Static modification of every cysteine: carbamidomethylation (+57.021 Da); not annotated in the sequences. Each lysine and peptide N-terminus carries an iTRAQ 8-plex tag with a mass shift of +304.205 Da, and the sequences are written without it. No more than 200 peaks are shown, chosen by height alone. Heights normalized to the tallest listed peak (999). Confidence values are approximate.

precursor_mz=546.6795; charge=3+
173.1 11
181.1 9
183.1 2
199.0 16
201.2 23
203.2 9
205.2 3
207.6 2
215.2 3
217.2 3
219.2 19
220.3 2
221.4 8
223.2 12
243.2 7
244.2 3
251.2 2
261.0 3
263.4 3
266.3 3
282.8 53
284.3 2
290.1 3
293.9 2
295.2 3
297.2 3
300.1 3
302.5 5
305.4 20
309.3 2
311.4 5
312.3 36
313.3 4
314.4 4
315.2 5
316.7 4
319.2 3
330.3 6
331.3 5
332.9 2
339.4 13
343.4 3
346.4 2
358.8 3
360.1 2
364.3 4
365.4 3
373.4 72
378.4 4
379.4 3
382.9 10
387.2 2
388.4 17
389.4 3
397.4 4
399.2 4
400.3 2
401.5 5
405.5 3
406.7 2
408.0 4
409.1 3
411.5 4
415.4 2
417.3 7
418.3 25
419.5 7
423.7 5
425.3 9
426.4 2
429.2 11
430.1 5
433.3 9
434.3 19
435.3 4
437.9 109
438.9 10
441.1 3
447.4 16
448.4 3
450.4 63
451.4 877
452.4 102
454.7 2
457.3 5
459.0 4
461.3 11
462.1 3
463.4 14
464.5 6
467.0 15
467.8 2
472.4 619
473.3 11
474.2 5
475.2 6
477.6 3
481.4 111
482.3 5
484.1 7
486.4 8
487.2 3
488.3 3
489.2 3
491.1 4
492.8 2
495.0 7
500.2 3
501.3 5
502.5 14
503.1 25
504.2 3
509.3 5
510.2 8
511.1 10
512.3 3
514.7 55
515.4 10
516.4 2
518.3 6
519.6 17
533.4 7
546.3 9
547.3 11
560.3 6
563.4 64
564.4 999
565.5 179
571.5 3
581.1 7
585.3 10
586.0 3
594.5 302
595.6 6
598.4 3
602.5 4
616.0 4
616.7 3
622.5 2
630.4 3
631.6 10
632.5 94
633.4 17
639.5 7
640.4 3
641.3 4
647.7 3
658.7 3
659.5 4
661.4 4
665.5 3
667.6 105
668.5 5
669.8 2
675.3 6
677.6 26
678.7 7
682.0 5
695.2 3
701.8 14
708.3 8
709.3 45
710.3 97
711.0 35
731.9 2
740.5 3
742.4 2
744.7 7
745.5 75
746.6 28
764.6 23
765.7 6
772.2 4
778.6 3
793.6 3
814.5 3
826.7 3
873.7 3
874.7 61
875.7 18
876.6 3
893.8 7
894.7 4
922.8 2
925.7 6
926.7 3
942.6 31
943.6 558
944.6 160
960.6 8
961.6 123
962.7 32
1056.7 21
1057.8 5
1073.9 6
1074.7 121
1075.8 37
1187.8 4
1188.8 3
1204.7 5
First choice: LDVLESLLK, 99%
Mods: only the fixed ones
Molecular formula: C61[13C]14H132N16[15N]2O21
Explained intensity: 77%
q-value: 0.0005
Stretches of unproven order: D2-V3
Assigned peaks: [(282.8, "y2^2+"), (373.4, "b4^2+"), (418.3, "b1"), (437.9, "b5^2+"), (451.4, "y1"), (452.4, "y1 isotope"), (472.4, "b6-H2O^2+"), (481.4, "b6^2+"), (564.4, "y2"), (565.5, "y2 isotope"), (594.5, "b8^2+"), (632.5, "b3"), (633.4, "b3 isotope"), (677.6, "y3"), (678.7, "y3 isotope"), (745.5, "b4"), (746.6, "b4 isotope"), (764.6, "y4"), (765.7, "y4 isotope"), (874.7, "b5"), (875.7, "b5 isotope"), (943.6, "b6-H2O"), (944.6, "b6-H2O isotope"), (961.6, "b6"), (962.7, "b6 isotope"), (1056.7, "b7-H2O"), (1057.8, "b7-H2O isotope"), (1074.7, "b7"), (1075.8, "b7 isotope")]

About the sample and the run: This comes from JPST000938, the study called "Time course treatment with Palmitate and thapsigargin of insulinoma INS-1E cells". In terms of species, the sample is from Rattus rattus. Rat INS-1E insulinoma cells were treated with palmitate or thapsigargin over a time course (0, 4, 16, 24 h) in biological duplicate, each set labelled with iTRAQ 8-plex. The study maps the beta-cell proteome response to lipotoxicity and ER stress. Experimental condition: material: INS-1E insulinoma cells; strain: INS-1E. The proteins underwent trypsin digestion. Mass spectrometer LTQ Orbitrap Velos, fragmentation CID. Fragments were measured at unit resolution, so match them within 0.5 m/z.